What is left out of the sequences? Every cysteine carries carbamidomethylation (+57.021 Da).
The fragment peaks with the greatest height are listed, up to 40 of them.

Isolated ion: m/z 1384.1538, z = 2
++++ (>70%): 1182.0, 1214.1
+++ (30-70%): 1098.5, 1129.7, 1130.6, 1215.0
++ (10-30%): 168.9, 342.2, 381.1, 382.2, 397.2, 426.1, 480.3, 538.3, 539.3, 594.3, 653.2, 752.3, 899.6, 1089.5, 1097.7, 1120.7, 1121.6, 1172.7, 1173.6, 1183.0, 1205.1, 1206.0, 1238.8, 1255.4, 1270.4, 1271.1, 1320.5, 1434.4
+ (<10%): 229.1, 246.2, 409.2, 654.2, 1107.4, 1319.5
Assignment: IDIPAPDVNTNGQIM[Oxidation]SWM[Oxidation]VDEYVK - 90%
Calculated mass: 2766.2881 Da | Precursor mass error: +1.8 ppm | Bond coverage: 11 of 23 | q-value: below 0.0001 | Taxon: Filifactor alocis | Stretches of unproven order: I1-D2, P4-A5, P6-I14, S16-W17, V23-K24
Identified fragments:
246.2 y2+
409.2 y3+
538.3 y4+
653.2 y5+
752.3 y6+
899.6 y7+
1172.7 y9+
1319.5 y10+
1129.7 y19++
1270.4 y22++
229.1 b2+
342.2 b3+
654.2 y5+ isotope

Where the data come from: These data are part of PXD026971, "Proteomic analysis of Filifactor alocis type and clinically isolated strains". Organism(s): Filifactor alocis. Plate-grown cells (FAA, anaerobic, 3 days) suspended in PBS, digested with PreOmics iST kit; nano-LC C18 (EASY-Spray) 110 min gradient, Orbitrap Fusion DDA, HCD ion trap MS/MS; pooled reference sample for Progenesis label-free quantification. Conditions of this sample: material: cells; medium: fastidious anaerobe agar; time: 3 days; extract: tryptic digest (PreOmics iST). Proteins were proteolysed with trypsin. The fragmentation method was HCD, and the measurements were made on Orbitrap Fusion. Fragment masses are of low resolution, good to about 0.5 m/z.